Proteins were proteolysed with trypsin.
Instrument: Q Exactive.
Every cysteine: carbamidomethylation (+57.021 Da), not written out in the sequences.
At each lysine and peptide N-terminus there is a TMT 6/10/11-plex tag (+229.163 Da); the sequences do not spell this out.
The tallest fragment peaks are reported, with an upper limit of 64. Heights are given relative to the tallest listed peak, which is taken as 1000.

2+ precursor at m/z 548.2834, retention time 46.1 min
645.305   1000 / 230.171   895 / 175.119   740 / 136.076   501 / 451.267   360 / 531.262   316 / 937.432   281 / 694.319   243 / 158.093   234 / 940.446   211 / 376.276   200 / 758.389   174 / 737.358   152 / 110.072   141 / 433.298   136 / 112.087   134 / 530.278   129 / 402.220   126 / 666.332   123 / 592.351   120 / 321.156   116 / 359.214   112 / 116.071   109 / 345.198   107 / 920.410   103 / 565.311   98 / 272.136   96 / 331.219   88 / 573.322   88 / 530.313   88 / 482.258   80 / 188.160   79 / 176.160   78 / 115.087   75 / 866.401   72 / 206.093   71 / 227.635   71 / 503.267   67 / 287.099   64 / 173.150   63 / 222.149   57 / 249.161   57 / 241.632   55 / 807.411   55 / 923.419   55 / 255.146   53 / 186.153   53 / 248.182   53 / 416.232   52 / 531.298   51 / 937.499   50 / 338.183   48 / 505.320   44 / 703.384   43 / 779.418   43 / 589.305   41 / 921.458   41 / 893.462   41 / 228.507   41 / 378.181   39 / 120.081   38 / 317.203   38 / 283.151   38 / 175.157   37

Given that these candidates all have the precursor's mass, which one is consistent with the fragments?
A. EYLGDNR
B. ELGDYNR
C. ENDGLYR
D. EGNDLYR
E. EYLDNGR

Answer: D, EGNDLYR. Ion types: b and y; matched: 5 for A, 5 for B, 8 for C, 10 for D and 4 for E.

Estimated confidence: firm
Peak labels:
| m/z | ion |
|---|---|
| 645.305 | b4 |
| 230.171 | cleaved tag |
| 175.119 | y1 |
| 136.076 | imm(Y) |
| 451.267 | y3 |
| 158.093 | y1-NH3 |
| 758.389 | b5 |
| 737.358 | y6 |
| 112.087 | imm(R-NH3) |
| 530.278 | b3 |
| 321.156 | y2-NH3 |
| 359.214 | b1 |
| 331.219 | a1 |
| 287.099 | internal-GND |
| 416.232 | b2 |
| 338.183 | y2 |
| 921.458 | b6 |
| 893.462 | a6 |